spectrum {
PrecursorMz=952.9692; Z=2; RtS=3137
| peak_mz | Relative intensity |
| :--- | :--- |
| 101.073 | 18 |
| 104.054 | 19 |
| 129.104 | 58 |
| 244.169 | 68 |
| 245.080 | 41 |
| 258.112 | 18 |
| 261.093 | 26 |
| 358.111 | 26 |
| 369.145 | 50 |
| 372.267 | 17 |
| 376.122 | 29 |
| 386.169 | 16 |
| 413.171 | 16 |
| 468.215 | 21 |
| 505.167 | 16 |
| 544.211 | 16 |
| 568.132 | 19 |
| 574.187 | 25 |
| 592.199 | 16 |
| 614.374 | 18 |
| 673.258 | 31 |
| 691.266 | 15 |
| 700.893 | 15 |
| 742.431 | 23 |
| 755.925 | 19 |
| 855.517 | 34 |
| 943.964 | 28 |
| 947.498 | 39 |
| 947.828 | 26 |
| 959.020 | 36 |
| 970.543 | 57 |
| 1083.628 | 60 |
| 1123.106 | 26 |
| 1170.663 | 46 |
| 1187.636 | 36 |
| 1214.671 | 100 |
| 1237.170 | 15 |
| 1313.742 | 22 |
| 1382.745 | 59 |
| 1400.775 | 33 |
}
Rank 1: EDMESVMLDIQNGAKPK
Reliability: 99%
Lower-ranked matches: none
Formula: C79H133N21O29S2
Monoisotopic mass: 1903.9019 Da
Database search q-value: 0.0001
Observed mass: 1903.924 Da
Residues the ladder does not order: E1-D2, N12-A14, P16-K17
Peak labels:
244.169: y2
372.267: y3
614.374: y6
742.431: y7
855.517: y8
970.543: y9
1083.628: y10
1214.671: y11
1313.742: y12
1400.775: y13
700.893: y13++
245.080: b2
376.122: b3
505.167: b4
592.199: b5
691.266: b6
129.104: y1-H2O
358.111: b3-H2O
574.187: b5-H2O
673.258: b6-H2O
943.964: precursor-H2O++
261.093: int ME
101.073: imm(Q)
104.054: imm(M)

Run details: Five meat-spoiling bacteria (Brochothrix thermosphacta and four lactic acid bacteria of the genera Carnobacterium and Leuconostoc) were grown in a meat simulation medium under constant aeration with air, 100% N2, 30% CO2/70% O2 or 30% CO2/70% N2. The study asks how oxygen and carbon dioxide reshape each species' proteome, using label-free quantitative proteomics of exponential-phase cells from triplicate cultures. Experimental condition: material: bacterial cells; medium: meat simulation medium; time: exponential growth phase. Proteolytic enzyme: trypsin. Note that the data were acquired on Q Exactive HF-X with HCD fragmentation.